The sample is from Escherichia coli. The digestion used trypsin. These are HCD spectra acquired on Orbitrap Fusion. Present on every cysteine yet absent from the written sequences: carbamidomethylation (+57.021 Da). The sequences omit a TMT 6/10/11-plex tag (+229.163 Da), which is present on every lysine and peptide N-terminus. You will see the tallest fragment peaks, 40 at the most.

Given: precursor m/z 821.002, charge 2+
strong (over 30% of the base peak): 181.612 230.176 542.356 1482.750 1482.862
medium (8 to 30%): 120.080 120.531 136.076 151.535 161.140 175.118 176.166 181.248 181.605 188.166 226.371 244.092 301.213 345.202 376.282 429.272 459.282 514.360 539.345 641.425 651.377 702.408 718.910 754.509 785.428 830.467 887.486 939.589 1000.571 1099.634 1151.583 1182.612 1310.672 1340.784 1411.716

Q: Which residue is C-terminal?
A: Lysine [K].

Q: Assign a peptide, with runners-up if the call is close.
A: AGALVLGQYYK - 99%

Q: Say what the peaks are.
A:
136.076: imm(Y)
301.213: b1
376.282: y1
429.272: b3
514.360: a4
539.345: y2
542.356: b4
641.425: b5
702.408: y3
754.509: b6
830.467: y4
887.486: y5
939.589: b8
1000.571: y6
1099.634: y7
1340.784: y10

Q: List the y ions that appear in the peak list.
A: y1, y2, y3, y4, y5, y6, y7 and y10.

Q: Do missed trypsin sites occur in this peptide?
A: Zero.